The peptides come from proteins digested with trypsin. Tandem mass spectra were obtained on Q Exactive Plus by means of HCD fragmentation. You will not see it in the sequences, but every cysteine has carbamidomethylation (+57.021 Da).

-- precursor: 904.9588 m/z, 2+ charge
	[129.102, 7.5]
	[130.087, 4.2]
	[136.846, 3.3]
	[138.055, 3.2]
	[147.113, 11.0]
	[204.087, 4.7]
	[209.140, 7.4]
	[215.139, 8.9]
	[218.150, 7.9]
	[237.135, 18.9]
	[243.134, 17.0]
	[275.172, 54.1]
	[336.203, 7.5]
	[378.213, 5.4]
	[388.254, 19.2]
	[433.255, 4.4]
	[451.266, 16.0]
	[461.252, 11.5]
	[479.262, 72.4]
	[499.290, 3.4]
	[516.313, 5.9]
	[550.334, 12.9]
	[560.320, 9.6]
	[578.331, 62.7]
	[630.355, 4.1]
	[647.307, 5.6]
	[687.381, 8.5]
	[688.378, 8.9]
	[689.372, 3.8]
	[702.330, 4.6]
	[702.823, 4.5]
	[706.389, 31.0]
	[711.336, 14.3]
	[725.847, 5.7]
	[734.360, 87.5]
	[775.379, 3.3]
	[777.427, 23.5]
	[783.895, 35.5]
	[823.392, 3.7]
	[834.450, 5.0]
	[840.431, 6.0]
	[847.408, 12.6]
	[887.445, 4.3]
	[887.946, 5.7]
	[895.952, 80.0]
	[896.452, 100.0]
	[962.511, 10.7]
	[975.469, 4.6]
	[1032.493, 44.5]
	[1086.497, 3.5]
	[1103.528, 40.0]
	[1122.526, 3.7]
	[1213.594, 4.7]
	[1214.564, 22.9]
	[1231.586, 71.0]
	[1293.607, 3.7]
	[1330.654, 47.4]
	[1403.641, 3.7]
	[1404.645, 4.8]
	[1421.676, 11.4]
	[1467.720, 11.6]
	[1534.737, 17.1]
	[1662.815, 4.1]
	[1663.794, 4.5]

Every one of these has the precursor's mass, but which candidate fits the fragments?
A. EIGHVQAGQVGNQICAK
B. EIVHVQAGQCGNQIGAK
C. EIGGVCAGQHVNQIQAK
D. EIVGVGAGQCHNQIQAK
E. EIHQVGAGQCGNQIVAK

EIVHVQAGQCGNQIGAK, candidate B. For the b and y ions, the match counts are 6 for A, 31 for B, 6 for C, 8 for D and 6 for E.

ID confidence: 99%
Fragment ions: 147.113 -> y(1), 218.150 -> y(2), 275.172 -> y(3), 388.254 -> y(4), 516.313 -> y(5), 630.355 -> y(6), 687.381 -> y(7), 847.408 -> y(8), 975.469 -> y(9), 1032.493 -> y(10), 1103.528 -> y(11), 1231.586 -> y(12), 1330.654 -> y(13), 1467.720 -> y(14), 734.360 -> y(14)++, 783.895 -> y(15)++, 840.431 -> y(16)++, 243.134 -> b(2), 479.262 -> b(4), 578.331 -> b(5), 706.389 -> b(6), 777.427 -> b(7), 834.450 -> b(8), 962.511 -> b(9), 1122.526 -> b(10), 1293.607 -> b(12), 647.307 -> b(12)++, 1421.676 -> b(13), 711.336 -> b(13)++, 1534.737 -> b(14), 1662.815 -> b(16), 129.102 -> y(1)-H2O, 130.087 -> y(1)-NH3, 499.290 -> y(5)-NH3, 1086.497 -> y(11)-NH3, 1214.564 -> y(12)-NH3, 725.847 -> y(14)-NH3++, 775.379 -> y(15)-NH3++, 461.252 -> b(4)-H2O, 560.320 -> b(5)-H2O, 688.378 -> b(6)-H2O, 689.372 -> b(6)-NH3, 1403.641 -> b(13)-H2O, 1404.645 -> b(13)-NH3, 702.330 -> b(13)-H2O++, 702.823 -> b(13)-NH3++, 823.392 -> b(16)-NH3++, 215.139 -> a(2), 451.266 -> a(4), 550.334 -> a(5), 895.952 -> p-H2O++, 896.452 -> p-NH3++, 209.140 -> int VH-CO, 237.135 -> int VH, 336.203 -> int VHV